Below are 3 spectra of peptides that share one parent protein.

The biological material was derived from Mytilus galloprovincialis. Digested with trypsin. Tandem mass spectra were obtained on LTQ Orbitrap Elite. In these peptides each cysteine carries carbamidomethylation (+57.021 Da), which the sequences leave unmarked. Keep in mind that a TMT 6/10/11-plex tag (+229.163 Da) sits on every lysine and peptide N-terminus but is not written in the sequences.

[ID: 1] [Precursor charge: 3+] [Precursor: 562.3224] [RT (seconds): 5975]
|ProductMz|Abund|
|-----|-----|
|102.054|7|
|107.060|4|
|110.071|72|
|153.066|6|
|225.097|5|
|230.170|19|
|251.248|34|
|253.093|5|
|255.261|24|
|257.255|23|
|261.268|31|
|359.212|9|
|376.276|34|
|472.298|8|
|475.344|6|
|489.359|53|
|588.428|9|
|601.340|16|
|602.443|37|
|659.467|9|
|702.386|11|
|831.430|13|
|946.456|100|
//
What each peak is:
102.054: imm(E)
110.071: imm(H)
225.097: DH-CO internal
230.170: tag ion
253.093: DH internal
359.212: b1
376.276: y1
472.298: b2
489.359: y2
601.340: b3
602.443: y3
702.386: b4
831.430: b5
946.456: b6
Ranking:
1. EIETEDHLLK	high, 99%

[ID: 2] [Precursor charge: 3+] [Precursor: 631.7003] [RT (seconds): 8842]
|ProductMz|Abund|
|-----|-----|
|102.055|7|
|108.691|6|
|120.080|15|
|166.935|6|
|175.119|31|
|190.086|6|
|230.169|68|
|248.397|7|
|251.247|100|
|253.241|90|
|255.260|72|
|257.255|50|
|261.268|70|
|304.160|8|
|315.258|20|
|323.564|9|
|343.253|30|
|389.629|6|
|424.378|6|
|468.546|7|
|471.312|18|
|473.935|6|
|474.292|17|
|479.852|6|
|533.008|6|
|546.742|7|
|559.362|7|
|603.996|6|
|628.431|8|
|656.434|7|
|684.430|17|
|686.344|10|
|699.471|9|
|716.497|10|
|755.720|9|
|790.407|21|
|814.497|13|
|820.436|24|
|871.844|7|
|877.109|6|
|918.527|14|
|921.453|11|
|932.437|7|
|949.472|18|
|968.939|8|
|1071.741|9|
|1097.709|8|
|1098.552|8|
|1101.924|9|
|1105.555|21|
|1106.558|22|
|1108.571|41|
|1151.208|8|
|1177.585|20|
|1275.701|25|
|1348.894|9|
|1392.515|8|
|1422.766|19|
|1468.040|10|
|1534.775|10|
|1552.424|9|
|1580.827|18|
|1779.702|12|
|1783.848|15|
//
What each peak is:
102.055: imm(E)
120.080: imm(F)
175.119: y1
230.169: tag ion
315.258: a1
343.253: b1
471.312: b2
628.431: y3-NH3
699.471: y4-NH3
716.497: y4
814.497: y5-NH3
820.436: b5
949.472: b6
1177.585: b8
1275.701: y9
1422.766: y10
Ranking:
1. IQFSDELDALKR	high, 99%

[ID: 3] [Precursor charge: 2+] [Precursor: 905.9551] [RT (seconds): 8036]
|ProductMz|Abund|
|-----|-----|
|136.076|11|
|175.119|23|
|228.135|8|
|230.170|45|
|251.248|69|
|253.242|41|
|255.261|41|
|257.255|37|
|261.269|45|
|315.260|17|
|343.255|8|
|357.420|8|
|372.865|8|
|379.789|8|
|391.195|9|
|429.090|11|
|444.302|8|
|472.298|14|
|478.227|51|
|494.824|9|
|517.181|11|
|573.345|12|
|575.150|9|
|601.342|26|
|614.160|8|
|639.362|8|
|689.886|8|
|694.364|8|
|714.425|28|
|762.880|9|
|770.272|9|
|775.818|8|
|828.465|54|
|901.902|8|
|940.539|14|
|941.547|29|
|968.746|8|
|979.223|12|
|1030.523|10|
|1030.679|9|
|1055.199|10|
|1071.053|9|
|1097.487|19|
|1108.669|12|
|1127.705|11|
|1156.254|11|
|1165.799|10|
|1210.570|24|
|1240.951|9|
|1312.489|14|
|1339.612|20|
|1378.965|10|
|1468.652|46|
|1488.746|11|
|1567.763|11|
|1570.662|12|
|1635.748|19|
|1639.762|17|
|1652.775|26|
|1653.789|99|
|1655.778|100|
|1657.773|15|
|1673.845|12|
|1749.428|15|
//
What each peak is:
136.076: imm(Y)
175.119: y1
230.170: tag ion
315.260: a1
343.255: b1
391.195: y3
444.302: a2
472.298: b2
478.227: y4
573.345: a3
601.342: b3
714.425: b4
828.465: b5
941.547: b6
1097.487: y9
1210.570: y10
1339.612: y11
1468.652: y12
Ranking:
1. IEELNLYNDSSER	high, 99%

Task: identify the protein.
Coiled-coil domain-containing protein 39 (MGAL_10B087466, A0A8B6DXB5).

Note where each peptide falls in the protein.
EIETEDHLLK (82-91), IQFSDELDALKR (308-319), IEELNLYNDSSER (536-548).

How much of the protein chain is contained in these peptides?
Out of 1282 residues, 35; that is 3%.